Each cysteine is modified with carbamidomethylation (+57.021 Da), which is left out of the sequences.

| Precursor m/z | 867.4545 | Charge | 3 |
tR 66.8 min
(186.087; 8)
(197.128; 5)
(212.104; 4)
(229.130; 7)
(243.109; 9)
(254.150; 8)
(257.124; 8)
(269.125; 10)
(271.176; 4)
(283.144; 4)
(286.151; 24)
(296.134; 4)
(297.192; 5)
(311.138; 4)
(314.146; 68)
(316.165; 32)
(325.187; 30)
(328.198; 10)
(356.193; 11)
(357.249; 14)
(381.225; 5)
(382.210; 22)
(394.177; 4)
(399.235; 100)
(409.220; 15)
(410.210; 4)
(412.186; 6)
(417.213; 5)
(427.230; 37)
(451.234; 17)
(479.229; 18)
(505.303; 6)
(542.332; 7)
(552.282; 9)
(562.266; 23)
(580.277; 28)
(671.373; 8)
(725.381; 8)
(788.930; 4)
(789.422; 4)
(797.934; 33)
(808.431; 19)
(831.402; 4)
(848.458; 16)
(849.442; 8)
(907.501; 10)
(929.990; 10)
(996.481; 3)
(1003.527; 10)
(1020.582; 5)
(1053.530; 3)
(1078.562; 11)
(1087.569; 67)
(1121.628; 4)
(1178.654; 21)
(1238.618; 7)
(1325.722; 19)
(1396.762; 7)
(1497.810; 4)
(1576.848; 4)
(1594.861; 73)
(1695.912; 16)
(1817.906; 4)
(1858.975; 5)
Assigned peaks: y3 (357.249), y6 (542.332), y7 (671.373), y8 (808.431), y9 (907.501), y10 (1020.582), y11 (1121.628), y12 (1178.654), y13 (1325.722), y14 (1396.762), y15 (1497.810), y16 (1594.861), y16²⁺ (797.934), y17 (1695.912), y17²⁺ (848.458), y18 (1858.975), y18²⁺ (929.990), y19²⁺ (1003.527), y21²⁺ (1087.569), b3 (186.087), b4 (257.124), b5 (314.146), b6 (427.230), y16-H2O (1576.848), y16-H2O²⁺ (788.930), y16-NH3²⁺ (789.422), y21-H2O²⁺ (1078.562), b5-H2O (296.134), b6-H2O (409.220), a4 (229.130), a5 (286.151), a6 (399.235), internal-GGAG (243.109), internal-FY-CO (283.144), internal-FY (311.138), internal-PAF (316.165), internal-FYT-H2O (394.177), internal-FYT (412.186), internal-PTAF (417.213), internal-PAFY (479.229), internal-PAFYT (580.277)
Likeliest peptide: AGGAGIPAFYTPTAFGTLVHEGGAPIK - confident, 99%
Modified residues: none
Molecular formula: C121H182N30O34
Intensity explained: 78%
Protein: Succinyl-CoA:3-ketoacid-coenzyme A transferase (PSYICH_LOCUS3813, A0A9P0G913)
Organism: Psylliodes chrysocephalus
Measured neutral mass: 2599.342 Da

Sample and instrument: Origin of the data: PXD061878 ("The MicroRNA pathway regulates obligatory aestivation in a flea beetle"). The sample comes from Psylliodes chrysocephalus. Conditions of this sample: material: whole body, adult females (pool of 4). The digest was prepared with trypsin. Precursors were fragmented using HCD; instrument: Q Exactive.